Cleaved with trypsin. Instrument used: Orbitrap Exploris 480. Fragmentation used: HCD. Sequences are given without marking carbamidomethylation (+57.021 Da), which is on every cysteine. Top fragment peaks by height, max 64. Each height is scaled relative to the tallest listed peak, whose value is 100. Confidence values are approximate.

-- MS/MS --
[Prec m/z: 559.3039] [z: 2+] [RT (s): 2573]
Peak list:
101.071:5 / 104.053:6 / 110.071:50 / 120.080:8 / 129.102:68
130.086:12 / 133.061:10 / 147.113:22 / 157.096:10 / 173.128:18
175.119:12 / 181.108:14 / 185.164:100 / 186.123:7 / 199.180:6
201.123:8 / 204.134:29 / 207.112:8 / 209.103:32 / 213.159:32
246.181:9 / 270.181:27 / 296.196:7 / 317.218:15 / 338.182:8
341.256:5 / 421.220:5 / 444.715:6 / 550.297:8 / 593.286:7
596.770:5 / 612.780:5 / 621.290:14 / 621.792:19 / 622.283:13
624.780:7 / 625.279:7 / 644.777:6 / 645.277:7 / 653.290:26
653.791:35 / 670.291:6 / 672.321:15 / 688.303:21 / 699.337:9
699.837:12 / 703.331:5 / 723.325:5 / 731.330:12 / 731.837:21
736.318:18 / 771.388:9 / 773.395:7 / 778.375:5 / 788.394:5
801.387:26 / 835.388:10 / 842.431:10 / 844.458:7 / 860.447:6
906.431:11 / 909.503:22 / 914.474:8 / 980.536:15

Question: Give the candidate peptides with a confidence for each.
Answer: {"HAGYSTAIIGK": "almost certain, 99%"}

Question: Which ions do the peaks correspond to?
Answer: 110.07 = immonium H | 129.10 = y1-H2O | 130.09 = y1-NH3 | 147.11 = y1 | 181.11 = a2 | 186.12 = y2-H2O | 204.13 = y2 | 209.10 = b2 | 317.22 = y3 | 550.30 = precursor-H2O++ | 670.29 = b7-H2O | 688.30 = b7 | 773.40 = a8 | 801.39 = b8 | 909.50 = y9 | 914.47 = b9 | 980.54 = y10

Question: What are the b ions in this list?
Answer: b2, b7, b8 and b9.